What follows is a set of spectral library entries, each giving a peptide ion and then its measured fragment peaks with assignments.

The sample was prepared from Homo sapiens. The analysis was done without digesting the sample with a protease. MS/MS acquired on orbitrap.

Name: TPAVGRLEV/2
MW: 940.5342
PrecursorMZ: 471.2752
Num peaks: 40
70.0660 38 P immonium
72.0817 7 V immonium
74.0610 7 a1
84.0452 3 E-H2O immonium
86.0972 7 L/I immonium
118.0870 4 y1
127.0872 3
132.1022 4
141.1027 11 internal PA-CO
143.1185 4
153.1027 3
155.0820 3
169.0977 17 internal PA
171.1133 26 a2
199.1083 17 b2
229.1187 2 y2-H2O
242.1504 2 a3
252.1348 4 b3-H2O
268.1660 3 internal PAV
270.1455 13 b3
341.2187 3
456.2569 2 internal GRLE
573.3372 40 y5
619.3569 3
626.3654 3
644.3754 2
672.4055 45 y6
716.4095 7
723.4149 11
741.4182 5
743.4432 67 y7
773.4337 2
816.4478 20
824.4624 5 b8
840.4974 100 y8
844.4428 83
915.5162 25
923.5309 5
941.5457 9 parent
943.5277 3
Probability correct: 99%